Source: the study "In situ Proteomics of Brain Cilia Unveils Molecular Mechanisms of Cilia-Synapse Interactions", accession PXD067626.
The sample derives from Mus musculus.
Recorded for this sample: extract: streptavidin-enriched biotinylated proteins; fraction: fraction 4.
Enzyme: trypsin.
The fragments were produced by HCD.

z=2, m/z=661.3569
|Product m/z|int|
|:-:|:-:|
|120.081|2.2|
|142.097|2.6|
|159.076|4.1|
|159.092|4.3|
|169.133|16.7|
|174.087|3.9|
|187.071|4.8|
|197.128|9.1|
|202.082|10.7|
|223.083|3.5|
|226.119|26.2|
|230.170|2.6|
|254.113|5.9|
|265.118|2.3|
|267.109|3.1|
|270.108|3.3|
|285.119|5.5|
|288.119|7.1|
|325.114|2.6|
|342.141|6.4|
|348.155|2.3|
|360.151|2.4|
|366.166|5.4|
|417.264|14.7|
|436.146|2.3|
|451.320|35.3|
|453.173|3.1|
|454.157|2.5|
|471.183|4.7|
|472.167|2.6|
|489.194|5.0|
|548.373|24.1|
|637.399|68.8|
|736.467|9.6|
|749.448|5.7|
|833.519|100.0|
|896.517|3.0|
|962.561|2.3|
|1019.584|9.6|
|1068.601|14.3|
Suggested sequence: NSTGEPVWK(tmtpro)
Match probability: 99%
Molecular formula: C53[13C]7H93N13[15N]2O18; Theoretical neutral mass: 1320.6999 Da; Precursor mass error: -0.5 ppm; Protein's organism: Mus musculus; Neutral mass: 1320.699 Da; Order not shown by the fragments: N1-S2
Peak identities:
- y4, 833.519
- y2, 637.399
- y1, 451.320
- internal-PV-CO, 169.133
- y4^2+, 417.264
- b2, 202.082
- y6, 1019.584
- y3, 736.467
- internal-PV, 197.128
- internal-TGE, 288.119
- b4-H2O, 342.141
- b3-H2O, 285.119
- b5, 489.194
- internal-GE, 187.071
- b5-H2O, 471.183
- imm. W, 159.092
- internal-TG, 159.076
- a2, 174.087
- internal-TGE-H2O, 270.108
- b5-NH3, 472.167
- b4, 360.151
- y5, 962.561